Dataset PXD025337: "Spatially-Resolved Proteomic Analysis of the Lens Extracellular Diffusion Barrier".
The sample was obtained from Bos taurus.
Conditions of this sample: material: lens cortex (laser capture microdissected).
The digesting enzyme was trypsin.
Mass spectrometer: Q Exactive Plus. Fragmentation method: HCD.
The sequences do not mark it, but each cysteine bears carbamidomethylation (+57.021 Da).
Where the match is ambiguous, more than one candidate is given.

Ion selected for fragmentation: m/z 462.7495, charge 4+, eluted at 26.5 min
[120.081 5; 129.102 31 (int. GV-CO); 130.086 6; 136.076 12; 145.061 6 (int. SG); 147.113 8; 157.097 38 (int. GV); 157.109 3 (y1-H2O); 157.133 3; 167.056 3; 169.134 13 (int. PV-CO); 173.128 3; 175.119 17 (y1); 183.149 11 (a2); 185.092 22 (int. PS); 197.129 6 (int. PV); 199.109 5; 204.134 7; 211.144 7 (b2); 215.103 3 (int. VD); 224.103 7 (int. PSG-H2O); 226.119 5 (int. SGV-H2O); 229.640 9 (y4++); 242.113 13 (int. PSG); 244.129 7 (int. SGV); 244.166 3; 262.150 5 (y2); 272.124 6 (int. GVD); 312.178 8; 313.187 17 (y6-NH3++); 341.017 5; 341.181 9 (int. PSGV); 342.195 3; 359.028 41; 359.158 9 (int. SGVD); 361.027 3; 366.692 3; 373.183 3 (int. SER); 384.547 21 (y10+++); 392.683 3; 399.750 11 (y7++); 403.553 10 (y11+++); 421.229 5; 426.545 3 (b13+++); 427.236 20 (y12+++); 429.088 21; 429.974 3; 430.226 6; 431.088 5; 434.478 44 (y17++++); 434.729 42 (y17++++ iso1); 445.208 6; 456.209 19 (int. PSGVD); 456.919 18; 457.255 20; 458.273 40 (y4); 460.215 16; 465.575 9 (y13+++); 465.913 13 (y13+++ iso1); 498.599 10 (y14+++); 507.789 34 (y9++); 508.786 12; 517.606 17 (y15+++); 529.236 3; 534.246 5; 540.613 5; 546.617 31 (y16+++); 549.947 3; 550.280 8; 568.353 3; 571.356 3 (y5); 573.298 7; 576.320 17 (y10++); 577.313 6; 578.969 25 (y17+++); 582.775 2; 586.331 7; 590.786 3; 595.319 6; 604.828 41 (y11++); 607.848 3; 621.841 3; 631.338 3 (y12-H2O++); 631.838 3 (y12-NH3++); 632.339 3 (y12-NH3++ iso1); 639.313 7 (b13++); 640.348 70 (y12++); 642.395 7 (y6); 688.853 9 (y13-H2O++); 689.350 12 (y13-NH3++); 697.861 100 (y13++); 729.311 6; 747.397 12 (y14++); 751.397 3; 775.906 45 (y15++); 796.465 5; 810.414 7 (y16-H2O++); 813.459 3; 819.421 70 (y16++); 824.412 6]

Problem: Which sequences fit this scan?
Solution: IPSGVDAGHSERAIPVSR
Match confidence: 99%